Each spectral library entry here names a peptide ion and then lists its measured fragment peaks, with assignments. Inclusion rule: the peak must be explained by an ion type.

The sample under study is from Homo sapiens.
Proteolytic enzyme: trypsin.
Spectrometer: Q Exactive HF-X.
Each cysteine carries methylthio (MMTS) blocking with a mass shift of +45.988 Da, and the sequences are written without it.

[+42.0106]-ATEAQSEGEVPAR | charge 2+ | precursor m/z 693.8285
m_z 326.134 relInt 27 label b3-18
m_z 343.209 relInt 100 label y3
m_z 344.146 relInt 32 label b3
m_z 415.181 relInt 49 label b4
m_z 442.278 relInt 19 label y4
m_z 628.346 relInt 35 label y6
m_z 630.270 relInt 22 label b6
m_z 741.306 relInt 22 label b7-18
m_z 844.410 relInt 54 label y8
m_z 972.471 relInt 36 label y9
m_z 1043.494 relInt 24 label y10
Certainty: very strong, 99%

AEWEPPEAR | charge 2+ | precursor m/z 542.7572
m_z 159.092 relInt 48 label immonium W
m_z 173.092 relInt 20 label a2
m_z 175.119 relInt 15 label y1
m_z 201.085 relInt 13 label b2
m_z 285.155 relInt 25 label y5^2+
m_z 316.128 relInt 16 label int. EW
m_z 472.249 relInt 13 label y4
m_z 569.304 relInt 100 label y5
m_z 698.346 relInt 15 label y6
m_z 884.424 relInt 20 label y7
Certainty: very strong, 99%